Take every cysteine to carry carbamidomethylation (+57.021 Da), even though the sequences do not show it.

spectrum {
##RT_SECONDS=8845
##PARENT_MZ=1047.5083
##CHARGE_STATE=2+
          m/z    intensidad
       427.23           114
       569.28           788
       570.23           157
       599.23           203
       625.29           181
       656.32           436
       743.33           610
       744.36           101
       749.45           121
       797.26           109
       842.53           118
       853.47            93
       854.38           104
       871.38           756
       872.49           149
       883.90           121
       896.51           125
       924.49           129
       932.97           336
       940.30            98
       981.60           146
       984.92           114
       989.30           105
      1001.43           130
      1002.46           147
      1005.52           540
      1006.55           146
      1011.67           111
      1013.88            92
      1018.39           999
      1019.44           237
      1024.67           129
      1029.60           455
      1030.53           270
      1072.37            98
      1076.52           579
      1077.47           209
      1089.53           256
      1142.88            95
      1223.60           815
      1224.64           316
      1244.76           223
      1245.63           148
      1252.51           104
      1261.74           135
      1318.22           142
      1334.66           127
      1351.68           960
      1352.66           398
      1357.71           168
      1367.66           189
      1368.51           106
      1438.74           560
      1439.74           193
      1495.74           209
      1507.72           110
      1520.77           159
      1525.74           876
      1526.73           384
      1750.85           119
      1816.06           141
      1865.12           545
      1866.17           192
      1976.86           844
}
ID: DVLSAIKDYAFQSSPQNPN
Match probability: 0.99
Competing matches: none
Mods: none
Formula: C92H140N24O32
Calculated monoisotopic mass: 2093.0065 Da
Precursor error: -2.1 ppm
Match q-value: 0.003
Order taken from the database: D1-L3, S4-I6, P15-Q16, P18-N19
Identified fragments: y5+ = 569.28; y5+ M+1 = 570.23; b6+ = 599.23; y6+ = 656.32; y7+ = 743.33; y7+ M+1 = 744.36; b8+ = 842.53; y8-H2O+ = 853.47; y8-NH3+ = 854.38; y8+ = 871.38; y8+ M+1 = 872.49; y16++ = 883.90; b17++ = 932.97; y9-NH3+ = 1001.43; b9+ = 1005.52; b9+ M+1 = 1006.55; y9+ = 1018.39; y9+ M+1 = 1019.44; y10-NH3+ = 1072.37; b10+ = 1076.52; b10+ M+1 = 1077.47; y10+ = 1089.53; b11+ = 1223.60; b11+ M+1 = 1224.64; y11+ = 1252.51; b12-NH3+ = 1334.66; b12+ = 1351.68; b12+ M+1 = 1352.66; y12+ = 1367.66; y12+ M+1 = 1368.51; b13+ = 1438.74; b13+ M+1 = 1439.74; y13+ = 1495.74; b14-H2O+ = 1507.72; b14+ = 1525.74; b14+ M+1 = 1526.73; b16+ = 1750.85

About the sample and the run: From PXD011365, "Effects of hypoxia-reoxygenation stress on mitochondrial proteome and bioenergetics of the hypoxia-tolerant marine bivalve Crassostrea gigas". The analysed material came from Magallana gigas. Sample conditions: material: gill mitochondria; extract: phosphoprotein-enriched mitochondrial proteins. The sample was digested using trypsin. Peptides were fragmented with CID. Fragment tolerance: 0.5 m/z.